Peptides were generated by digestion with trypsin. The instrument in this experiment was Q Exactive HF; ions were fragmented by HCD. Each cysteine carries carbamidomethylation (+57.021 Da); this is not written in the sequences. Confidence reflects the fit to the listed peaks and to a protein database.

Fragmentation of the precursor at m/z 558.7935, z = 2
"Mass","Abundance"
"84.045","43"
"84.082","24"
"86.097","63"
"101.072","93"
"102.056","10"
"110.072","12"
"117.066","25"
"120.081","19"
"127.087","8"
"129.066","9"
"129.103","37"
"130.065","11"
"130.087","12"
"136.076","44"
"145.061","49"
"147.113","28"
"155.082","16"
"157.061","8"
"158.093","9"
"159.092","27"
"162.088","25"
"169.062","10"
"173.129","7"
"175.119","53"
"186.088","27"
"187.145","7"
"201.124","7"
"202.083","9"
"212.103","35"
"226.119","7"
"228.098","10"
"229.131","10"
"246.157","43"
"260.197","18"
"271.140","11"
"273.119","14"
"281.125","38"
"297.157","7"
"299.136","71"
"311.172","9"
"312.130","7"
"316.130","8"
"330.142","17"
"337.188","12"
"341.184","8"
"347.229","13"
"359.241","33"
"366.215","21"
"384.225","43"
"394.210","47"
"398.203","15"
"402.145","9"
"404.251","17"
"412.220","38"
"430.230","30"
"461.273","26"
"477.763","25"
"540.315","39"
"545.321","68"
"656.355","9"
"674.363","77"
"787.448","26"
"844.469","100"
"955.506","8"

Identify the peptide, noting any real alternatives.
SGQGLEWIAR [very strong]

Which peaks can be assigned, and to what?
175.119 y1 +R | 246.157 y2 +A | 359.241 y3 +I | 545.321 y4 +W | 674.363 y5 +E | 787.448 y6 +L | 844.469 y7 +G | 145.061 b2 +SG | 273.119 b3 +Q | 330.142 b4 +G | 158.093 y1-17 | 229.131 y2-17 | 656.355 y5-18 | 955.506 y8-17 | 477.763 y8-18^2 | 312.130 b4-18 | 117.066 a2 | 84.045 immonium E-18 | 86.097 immonium L/I | 101.072 immonium Q | 102.056 immonium E | 159.092 immonium W

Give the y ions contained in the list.
y1, y2, y3, y4, y5, y6 and y7.